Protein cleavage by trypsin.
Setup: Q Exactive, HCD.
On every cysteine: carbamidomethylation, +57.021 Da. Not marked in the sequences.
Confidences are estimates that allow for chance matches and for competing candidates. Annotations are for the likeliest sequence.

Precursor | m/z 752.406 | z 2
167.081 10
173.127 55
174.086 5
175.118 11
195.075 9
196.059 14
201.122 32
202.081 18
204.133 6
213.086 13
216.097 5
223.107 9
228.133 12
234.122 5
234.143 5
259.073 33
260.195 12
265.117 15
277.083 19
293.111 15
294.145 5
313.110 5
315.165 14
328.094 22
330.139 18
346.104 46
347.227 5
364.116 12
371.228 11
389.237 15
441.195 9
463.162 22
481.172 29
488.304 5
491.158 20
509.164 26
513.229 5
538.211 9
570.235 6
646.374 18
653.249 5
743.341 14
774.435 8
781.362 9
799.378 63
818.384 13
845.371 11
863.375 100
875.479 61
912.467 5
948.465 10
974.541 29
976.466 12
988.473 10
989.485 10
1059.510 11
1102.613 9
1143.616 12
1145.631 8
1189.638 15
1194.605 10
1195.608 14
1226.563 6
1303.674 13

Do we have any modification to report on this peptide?
No, there is none to report.

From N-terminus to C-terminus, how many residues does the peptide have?
The peptide has 14 residues.

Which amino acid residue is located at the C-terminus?
K, lysine.

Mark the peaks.
ion	m/z
a2	173.127
b2	201.122
y2	260.195
b3	315.165
int NSQ	330.139
y3-H2O	371.228
y3	389.237
y4	488.304
b5-NH3	513.229
y6	646.374
y7	774.435
y8	875.479
y9	974.541
y10	1102.613
y11	1189.638
y12	1303.674

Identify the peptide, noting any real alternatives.
SINSQVTQSAVELK (99%)

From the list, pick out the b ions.
b2 and b3.

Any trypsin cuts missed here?
Count: 0.

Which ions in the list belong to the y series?
y2, y3, y4, y6, y7, y8, y9, y10, y11 and y12.